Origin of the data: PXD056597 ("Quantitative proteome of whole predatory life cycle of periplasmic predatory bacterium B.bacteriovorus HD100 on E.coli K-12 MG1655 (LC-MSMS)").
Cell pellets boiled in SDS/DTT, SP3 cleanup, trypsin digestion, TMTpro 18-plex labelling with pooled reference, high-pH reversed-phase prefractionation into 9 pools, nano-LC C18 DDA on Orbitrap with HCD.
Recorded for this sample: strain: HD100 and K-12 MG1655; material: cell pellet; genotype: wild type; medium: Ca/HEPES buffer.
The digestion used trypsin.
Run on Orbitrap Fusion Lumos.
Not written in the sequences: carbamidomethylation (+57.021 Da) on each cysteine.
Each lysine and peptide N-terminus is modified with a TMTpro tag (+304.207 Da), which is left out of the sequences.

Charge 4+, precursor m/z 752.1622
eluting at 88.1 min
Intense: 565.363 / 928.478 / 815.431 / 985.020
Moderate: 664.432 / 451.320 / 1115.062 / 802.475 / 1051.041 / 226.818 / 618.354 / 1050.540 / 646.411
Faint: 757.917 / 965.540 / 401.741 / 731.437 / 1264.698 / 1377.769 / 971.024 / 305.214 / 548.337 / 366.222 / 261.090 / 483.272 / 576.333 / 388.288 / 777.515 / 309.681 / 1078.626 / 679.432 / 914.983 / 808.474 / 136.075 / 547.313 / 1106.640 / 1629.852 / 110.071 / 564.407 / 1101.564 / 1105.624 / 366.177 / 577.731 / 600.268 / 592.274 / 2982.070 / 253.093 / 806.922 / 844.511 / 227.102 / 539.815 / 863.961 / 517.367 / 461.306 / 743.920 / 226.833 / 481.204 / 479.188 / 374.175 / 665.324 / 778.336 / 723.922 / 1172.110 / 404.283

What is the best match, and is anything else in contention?
#1 NQALAYLADLHDPEIMEIVNK	0.99

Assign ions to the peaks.
451.320 [y_1 +K], 565.363 [y_2 +N], 664.432 [y_3 +V], 777.515 [y_4 +I], 547.313 [b_2 +NQ], 618.354 [b_3 +A], 731.437 [b_4 +L], 802.475 [b_5 +A], 965.540 [b_6 +Y], 1078.626 [b_7 +L], 1377.769 [b_10 +ADL], 757.917 [b_11^2 +H], 1629.852 [b_12 +D], 815.431 [b_12^2], 863.961 [b_13^2 +P], 928.478 [b_14^2 +E], 985.020 [b_15^2 +I], 1050.540 [b_16^2 +M], 1115.062 [b_17^2 +E], 548.337 [y_2-NH3], 806.922 [b_12-NH3^2], 227.102 [internal-PE], 253.093 [internal-HD], 261.090 [internal-ME], 366.177 [internal-DLH], 374.175 [internal-EIM], 479.188 [internal-HDPE], 481.204 [internal-DLHD], 600.268 [internal-PEIME], 110.071 [imm. H], 136.075 [imm. Y], 305.214 [tag ion], 1051.041 [b_16^2 iso1]
Likely co-fragmented peptide: VLEPTFGGINLEDIK (3+, m/z 751.77): 517.367 [b_2], 564.407 [y_2], 646.411 [b_3], 679.432 [y_3], 808.474 [y_4], 844.511 [b_5], 1105.624 [b_8]